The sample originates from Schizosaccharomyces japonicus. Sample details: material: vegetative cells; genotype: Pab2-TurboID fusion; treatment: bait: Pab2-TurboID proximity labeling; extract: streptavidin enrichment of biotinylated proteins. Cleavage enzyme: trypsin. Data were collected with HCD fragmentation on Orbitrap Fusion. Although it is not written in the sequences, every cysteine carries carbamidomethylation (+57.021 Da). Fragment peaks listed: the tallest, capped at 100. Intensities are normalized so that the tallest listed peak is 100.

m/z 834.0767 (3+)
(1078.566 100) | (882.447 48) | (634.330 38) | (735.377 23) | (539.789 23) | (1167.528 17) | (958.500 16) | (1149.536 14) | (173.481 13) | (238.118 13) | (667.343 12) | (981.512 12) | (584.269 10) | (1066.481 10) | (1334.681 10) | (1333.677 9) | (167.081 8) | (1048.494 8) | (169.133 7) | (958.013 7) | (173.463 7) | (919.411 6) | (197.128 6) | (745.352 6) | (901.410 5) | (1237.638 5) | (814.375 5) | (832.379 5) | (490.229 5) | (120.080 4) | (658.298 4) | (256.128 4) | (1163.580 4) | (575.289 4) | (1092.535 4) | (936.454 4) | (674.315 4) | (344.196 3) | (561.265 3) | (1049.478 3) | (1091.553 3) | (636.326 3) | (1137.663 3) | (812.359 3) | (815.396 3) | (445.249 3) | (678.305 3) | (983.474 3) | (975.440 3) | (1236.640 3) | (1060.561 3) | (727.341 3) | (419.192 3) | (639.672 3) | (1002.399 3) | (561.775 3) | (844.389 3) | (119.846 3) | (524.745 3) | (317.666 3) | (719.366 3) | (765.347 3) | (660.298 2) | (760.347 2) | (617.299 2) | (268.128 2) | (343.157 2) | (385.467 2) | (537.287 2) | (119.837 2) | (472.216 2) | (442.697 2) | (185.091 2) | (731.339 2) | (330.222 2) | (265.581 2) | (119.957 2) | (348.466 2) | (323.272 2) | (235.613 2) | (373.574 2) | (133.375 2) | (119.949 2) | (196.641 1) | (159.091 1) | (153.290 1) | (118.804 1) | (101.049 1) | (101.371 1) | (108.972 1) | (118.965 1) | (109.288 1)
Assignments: imm F = 120.080 | internal-PS-H2O = 167.081 | internal-PV-CO = 169.133 | internal-PS = 185.091 | internal-PV = 197.128 | b3-H2O = 238.118 | b3 = 256.128 | y5^2+ = 317.666 | internal-PVF = 344.196 | internal-PSFS = 419.192 | b5-H2O = 472.216 | b5 = 490.229 | y4 = 537.287 | y9^2+ = 539.789 | y5-NH3 = 617.299 | y5 = 634.330 | y12^2+ = 667.343 | b7 = 674.315 | b8-H2O = 727.341 | y6 = 735.377 | b8 = 745.352 | b9-H2O = 814.375 | b9 = 832.379 | y7 = 882.447 | b10-H2O = 901.410 | b10 = 919.411 | y8 = 981.512 | y9-H2O = 1060.561 | b11 = 1066.481 | y9 = 1078.566 | b12-H2O = 1149.536 | b12 = 1167.528 | y11 = 1236.640 | y12 = 1333.677 | y12 isotope = 1334.681
What it could be:
1. APSFSPSASSFTPSAPVFTPSFQR | 0.99
Formula: C115H166N28O35; Theoretical neutral mass: 2499.2070 Da; Explained intensity: 69%; From protein: Eukaryotic peptide chain release factor GTP-binding subunit (sup35, B6JYN0); Residues: 27-50; Species: Schizosaccharomyces japonicus; Precursor neutral mass: 2499.208 Da; Residues whose order the peaks leave open: A1-S3, F4-S5, P6-S7, S14-A15, S21-R24